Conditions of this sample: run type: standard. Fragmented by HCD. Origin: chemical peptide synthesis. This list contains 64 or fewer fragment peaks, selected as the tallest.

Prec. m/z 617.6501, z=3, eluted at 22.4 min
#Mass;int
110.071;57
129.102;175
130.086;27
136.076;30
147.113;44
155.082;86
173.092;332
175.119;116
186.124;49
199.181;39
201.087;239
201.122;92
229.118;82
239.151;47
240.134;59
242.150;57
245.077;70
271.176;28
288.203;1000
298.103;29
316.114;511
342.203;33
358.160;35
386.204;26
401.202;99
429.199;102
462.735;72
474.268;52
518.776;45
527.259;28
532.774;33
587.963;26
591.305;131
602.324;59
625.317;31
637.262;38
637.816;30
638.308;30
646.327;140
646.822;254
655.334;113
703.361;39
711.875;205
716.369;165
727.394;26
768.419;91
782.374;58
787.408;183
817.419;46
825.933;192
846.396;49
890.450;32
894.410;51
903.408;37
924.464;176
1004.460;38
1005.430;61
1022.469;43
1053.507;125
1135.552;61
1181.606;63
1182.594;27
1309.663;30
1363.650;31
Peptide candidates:
1) AEDLIQKEHANQADIR, probability 99%
Mods: none
Share of listed intensity explained: 82%
Bonds covered: 14 of 15
Observed mass: 1849.928 Da
Order not shown by the fragments: A13-D14
Assignments: y2 at 288.203 | b3 at 316.114 | a2 at 173.092 | y11-NH3^2 at 646.822 | b2 at 201.087 | y12^2 at 711.875 | y14^2 at 825.933 | y7 at 787.408 | y8 at 924.464 | y6 at 716.369 | y11-H2O^2 at 646.327 | y10^2 at 591.305 | y9 at 1053.507 | y1 at 175.119 | y11^2 at 655.334 | b4 at 429.199 | a4 at 401.202 | internal DL-CO at 201.122 | y13^2 at 768.419 | internal DL at 229.118 | y8^2 at 462.735 | internal ED at 245.077 | y10 at 1181.606 | y5 at 602.324 | b14^2 at 782.374 | imm(H) at 110.071 | internal IQ at 242.150 | y4 at 474.268 | y14-NH3^2 at 817.419 | y12-NH3^2 at 703.361 | internal EDL at 358.160 | internal DLI at 342.203 | b9^2 at 532.774 | y15^2 at 890.450 | b11^2 at 625.317 | y11 at 1309.663 | b3-H2O at 298.103 | y2-NH3 at 271.176 | y9^2 at 527.259 | y3-NH3 at 386.204